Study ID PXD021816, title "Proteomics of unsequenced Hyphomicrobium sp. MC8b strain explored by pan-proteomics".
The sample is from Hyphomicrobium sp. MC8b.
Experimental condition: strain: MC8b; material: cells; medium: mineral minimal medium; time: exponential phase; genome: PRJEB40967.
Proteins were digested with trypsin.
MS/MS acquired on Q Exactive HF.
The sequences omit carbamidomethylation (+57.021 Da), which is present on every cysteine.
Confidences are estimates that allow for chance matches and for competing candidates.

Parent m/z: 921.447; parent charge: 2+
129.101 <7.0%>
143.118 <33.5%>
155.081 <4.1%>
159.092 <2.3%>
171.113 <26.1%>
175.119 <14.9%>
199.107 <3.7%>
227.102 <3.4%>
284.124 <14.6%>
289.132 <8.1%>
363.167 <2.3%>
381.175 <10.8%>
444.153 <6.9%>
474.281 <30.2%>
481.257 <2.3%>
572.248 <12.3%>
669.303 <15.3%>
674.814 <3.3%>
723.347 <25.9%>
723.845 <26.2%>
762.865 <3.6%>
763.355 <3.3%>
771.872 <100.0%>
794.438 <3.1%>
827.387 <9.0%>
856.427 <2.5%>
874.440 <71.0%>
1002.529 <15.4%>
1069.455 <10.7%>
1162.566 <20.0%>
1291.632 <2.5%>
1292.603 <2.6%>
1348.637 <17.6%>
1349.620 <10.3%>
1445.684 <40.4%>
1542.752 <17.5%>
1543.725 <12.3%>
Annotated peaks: a_2 (143.12); int. PG (155.08); W immonium (159.09); b_2 (171.11); y_1 (175.12); int. PT (199.11); int. EP (227.10); int. PGE (284.12); int. CK (289.13); int. EPPG (381.18); int. PGEC (444.15); int. PGECK (572.25); int. PPGECK (669.30); y_11(2+) (674.81); y_12(2+) (723.35); y_12(2+)+i (723.85); y_13-H2O(2+) (762.87); y_13-NH3(2+) (763.36); y_13(2+) (771.87); y_14-H2O(2+) (827.39); y_7-H2O (856.43); y_7 (874.44); y_8 (1002.53); y_9 (1162.57); y_11 (1348.64); y_12 (1445.68); y_13 (1542.75)
Ranked matches:
* AVEPPGECKPTSEVWR | 0.99
Modified residues: only the fixed ones | Molecular formula: C80H124N22O26S | Calculated monoisotopic mass: 1840.8778 Da | Intensity explained: 86% | Cleavages seen: 8 of 15